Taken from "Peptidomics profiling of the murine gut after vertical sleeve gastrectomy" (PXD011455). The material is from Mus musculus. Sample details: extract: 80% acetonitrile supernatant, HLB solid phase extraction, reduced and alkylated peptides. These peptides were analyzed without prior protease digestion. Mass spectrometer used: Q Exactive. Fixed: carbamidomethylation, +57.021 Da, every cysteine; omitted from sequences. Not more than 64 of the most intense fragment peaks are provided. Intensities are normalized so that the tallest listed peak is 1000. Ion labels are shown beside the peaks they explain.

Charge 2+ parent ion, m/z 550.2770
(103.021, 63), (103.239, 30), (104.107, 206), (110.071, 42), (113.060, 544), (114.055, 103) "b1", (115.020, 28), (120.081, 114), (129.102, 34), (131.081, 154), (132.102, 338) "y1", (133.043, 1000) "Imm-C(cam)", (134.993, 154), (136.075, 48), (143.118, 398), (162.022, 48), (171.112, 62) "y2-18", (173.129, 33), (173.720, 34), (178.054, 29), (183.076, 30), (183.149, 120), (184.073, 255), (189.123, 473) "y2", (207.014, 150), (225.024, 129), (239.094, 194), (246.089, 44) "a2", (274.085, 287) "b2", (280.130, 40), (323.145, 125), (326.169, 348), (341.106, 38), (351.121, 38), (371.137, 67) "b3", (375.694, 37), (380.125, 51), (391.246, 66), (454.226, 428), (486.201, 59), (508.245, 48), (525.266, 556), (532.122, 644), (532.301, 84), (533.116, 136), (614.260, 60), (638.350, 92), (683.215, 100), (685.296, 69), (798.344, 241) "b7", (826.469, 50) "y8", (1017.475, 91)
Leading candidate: [Acetyl]-ACPLDQAIGL
P(correct): 0.99
Modifications: acetylation on the N-terminus
Calculated monoisotopic mass: 1098.5379 Da
Intensity explained: 31%
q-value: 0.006
Order not fixed by the main ion series: L4-A7